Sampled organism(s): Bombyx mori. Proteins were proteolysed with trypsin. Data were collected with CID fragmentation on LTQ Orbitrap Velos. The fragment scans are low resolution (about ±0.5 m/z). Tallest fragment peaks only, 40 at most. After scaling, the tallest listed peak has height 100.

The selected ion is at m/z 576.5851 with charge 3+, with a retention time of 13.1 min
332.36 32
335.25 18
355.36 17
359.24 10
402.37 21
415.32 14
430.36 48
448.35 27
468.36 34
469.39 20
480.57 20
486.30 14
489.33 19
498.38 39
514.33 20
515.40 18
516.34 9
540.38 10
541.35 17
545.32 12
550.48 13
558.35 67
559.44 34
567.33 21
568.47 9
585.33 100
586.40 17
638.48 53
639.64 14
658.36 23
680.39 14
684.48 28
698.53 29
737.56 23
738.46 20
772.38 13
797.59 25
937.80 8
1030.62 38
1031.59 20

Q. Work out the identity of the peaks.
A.
mz,ion
335.25,y2
498.38,y3
585.33,y4
698.53,y5
545.32,b4
658.36,b5
772.38,b6
1030.62,b8
567.33,y4-H2O
680.39,y5-H2O
568.47,y4-H2O 13C
586.40,y4 13C
1031.59,b8 13C

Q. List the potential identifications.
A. HEDYLNEELSYC[Carbamidomethyl]R
Reliability: 0.99

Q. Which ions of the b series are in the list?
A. b4, b5, b6 and b8.

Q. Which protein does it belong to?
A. Protein arginine N-methyltransferase (A0A8R2C791), residues 92 to 104; it is shared, with other genes numbering 3.